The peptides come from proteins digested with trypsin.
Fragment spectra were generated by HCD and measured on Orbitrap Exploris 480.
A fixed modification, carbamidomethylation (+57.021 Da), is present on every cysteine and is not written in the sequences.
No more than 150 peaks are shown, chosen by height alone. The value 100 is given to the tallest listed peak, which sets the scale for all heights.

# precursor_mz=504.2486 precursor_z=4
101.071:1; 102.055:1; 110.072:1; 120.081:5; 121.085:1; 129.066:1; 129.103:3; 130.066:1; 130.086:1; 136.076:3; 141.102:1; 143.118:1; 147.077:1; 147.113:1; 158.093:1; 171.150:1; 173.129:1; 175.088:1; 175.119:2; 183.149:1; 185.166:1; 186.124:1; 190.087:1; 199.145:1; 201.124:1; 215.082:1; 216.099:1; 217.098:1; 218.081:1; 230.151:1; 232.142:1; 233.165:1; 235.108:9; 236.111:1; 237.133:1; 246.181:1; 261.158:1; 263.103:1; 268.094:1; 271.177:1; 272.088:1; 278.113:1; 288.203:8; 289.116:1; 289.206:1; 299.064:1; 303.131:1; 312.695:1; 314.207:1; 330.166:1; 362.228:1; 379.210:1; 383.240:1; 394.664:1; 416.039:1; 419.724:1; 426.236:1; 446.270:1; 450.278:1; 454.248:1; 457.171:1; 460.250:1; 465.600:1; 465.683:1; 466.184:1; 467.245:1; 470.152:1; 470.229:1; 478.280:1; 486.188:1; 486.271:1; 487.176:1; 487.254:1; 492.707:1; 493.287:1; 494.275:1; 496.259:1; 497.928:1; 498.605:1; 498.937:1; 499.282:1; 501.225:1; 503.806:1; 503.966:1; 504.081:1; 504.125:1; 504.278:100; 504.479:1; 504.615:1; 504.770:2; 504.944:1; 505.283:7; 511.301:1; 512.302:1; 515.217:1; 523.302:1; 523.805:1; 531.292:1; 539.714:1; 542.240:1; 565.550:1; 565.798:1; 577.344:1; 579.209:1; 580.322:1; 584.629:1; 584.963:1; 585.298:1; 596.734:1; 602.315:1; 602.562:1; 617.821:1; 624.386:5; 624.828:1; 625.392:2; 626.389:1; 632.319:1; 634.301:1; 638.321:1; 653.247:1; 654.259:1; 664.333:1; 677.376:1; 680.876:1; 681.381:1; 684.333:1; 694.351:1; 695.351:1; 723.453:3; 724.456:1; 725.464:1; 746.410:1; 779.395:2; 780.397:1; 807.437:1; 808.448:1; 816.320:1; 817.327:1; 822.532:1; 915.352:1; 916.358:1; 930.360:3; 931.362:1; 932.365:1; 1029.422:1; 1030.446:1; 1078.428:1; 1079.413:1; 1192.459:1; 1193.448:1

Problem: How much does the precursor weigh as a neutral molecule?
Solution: Multiplying (m/z − 1.00728) by 4 gives a neutral mass of 2012.965 Da.

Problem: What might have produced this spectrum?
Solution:
* DFGEEHEAYNVVLQHVK (99%)

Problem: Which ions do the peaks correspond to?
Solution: 101.071 = imm. Q, 102.055 = imm. E, 110.072 = imm. H, 120.081 = imm. F, 121.085 = imm. F iso1, 129.103 = y1-H2O, 130.086 = y1-NH3, 136.076 = imm. Y, 147.113 = y1, 235.108 = a2, 236.111 = a2 iso1, 246.181 = y2, 263.103 = b2, 312.695 = y5 2+, 362.228 = y6 2+, 379.210 = internal LQH, 383.240 = y3, 478.280 = internal VLQH, 493.287 = y4-H2O, 494.275 = y4-NH3, 511.301 = y4, 512.302 = y4 iso1, 539.714 = b9 2+, 584.629 = y15 3+, 584.963 = y15 3+ iso1, 585.298 = y15 3+ iso2, 596.734 = b10 2+, 624.386 = y5, 625.392 = y5 iso1, 723.453 = y6, 724.456 = y6 iso1, 725.464 = y6 iso2, 822.532 = y7, 915.352 = b8, 916.358 = b8 iso1, 1078.428 = b9, 1192.459 = b10